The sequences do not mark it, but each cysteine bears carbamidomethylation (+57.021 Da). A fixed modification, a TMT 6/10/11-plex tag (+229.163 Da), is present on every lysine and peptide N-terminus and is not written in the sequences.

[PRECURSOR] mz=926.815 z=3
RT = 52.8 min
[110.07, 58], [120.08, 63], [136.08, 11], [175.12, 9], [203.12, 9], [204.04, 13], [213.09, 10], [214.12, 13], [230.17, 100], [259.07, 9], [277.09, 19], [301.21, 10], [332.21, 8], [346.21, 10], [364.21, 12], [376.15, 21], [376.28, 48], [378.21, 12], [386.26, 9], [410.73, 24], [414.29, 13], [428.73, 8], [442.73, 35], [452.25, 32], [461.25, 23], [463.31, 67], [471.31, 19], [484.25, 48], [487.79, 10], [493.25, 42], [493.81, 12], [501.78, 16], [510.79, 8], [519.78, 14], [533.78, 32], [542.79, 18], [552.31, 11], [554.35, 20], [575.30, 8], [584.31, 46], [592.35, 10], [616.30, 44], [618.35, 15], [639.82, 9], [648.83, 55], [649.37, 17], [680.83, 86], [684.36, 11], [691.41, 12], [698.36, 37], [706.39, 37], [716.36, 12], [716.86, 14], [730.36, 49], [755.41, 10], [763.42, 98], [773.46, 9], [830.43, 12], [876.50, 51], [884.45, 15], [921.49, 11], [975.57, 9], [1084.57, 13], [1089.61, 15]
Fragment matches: [(376.28, "y1+ +K"), (463.31, "y2+ +S"), (592.35, "y3+ +E"), (649.37, "y4+ +G"), (706.39, "y5+ +G"), (763.42, "y6+ +G"), (876.50, "y7+ +L"), (975.57, "y8+ +V"), (1089.61, "y9+ +N"), (301.21, "b1+ +A"), (414.29, "b2+ +L"), (471.31, "b3+ +G"), (618.35, "b4+ +M(ox)"), (755.41, "b5+ +H"), (378.21, "b5++"), (884.45, "b6+ +E"), (442.73, "b6++"), (493.25, "b7++ +T"), (1084.57, "b8+ +V"), (542.79, "b8++"), (616.30, "b9++ +M(ox)"), (680.83, "b10++ +E"), (730.36, "b11++ +V"), (554.35, "b4-CH4SO+"), (691.41, "b5-CH4SO+"), (484.25, "b7-H2O++"), (533.78, "b8-H2O++"), (214.12, "int(VN)"), (259.07, "int(M(ox)E-H2O)"), (277.09, "int(M(ox)E)"), (376.15, "int(VM(ox)E)"), (110.07, "immonium H"), (230.17, "tag ion")]
Plausible peptides:
  ALGM(ox)HETVM(ox)EVMVNVLGGGESK | firm
Modified residues: oxidation on M4 and oxidation on M9 | Elemental formula: C112[13C]8H202N28[15N]2O38S3 | Theoretical neutral mass: 2777.4168 Da | Bond coverage: 20 of 21 | Measured neutral mass: 2777.423 Da | Stretches of unproven order: M12-V13

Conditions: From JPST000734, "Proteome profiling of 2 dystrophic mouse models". Sample source (organism): Mus musculus. Recorded for this sample: strain: C57BL/6 background; material: tibialis anterior muscle; health: mixed: healthy and Duchenne muscular dystrophy models; time: 16 weeks of age; multiplexed genotypes: wild type, mdx, mdx52 (3 mice each); fraction: IEF fraction 66. The proteins were cleaved with trypsin. Precursors were fragmented using HCD; instrument: Q Exactive.